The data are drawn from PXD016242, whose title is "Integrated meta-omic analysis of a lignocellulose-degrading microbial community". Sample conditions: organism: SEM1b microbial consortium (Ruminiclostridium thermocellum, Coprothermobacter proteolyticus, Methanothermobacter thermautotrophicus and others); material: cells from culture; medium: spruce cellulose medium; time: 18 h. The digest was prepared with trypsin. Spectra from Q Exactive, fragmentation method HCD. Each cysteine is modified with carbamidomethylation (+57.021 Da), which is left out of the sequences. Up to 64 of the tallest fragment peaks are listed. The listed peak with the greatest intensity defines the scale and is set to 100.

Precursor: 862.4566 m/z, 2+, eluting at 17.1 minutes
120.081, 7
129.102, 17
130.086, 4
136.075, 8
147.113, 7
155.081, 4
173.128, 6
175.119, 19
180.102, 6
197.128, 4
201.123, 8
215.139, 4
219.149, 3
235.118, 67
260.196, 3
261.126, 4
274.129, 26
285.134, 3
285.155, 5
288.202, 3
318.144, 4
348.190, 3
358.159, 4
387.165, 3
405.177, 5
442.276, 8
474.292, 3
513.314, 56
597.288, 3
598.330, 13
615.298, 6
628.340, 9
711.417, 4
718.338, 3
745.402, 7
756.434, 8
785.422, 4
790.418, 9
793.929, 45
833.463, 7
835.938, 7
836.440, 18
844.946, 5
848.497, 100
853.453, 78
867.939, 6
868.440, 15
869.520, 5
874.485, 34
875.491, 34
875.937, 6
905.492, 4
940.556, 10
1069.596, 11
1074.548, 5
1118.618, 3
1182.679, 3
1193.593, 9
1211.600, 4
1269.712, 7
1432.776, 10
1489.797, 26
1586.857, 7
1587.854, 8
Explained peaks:
136.075  immonium Y
155.081  int PG
173.128  int SI-CO
175.119  y1
201.123  int SI
235.118  b2
274.129  b3-H2O
318.144  int PGY
405.177  int PGYS
442.276  y4
513.314  y5
628.340  y6
745.402  y14²⁺
756.434  y7
785.422  y15-NH3²⁺
793.929  y15²⁺
853.453  precursor-H2O²⁺
869.520  y8
940.556  y9
1069.596  y10
1182.679  y11
1193.593  b11-H2O
1211.600  b11
1269.712  y12
1432.776  y13
1489.797  y14
1586.857  y15
1587.854  y15 iso1
Interpretation: HPGYSIEALKDAPLGR
Est. probability: 99%
Other contenders: none found
Modifications: none
Formula: C77H122N22O23
Theoretical neutral mass: 1722.9053 Da
Intensity explained: 56%
Backbone bonds with an ion: 13 of 15
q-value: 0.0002
Stretches of unproven order: P13-G15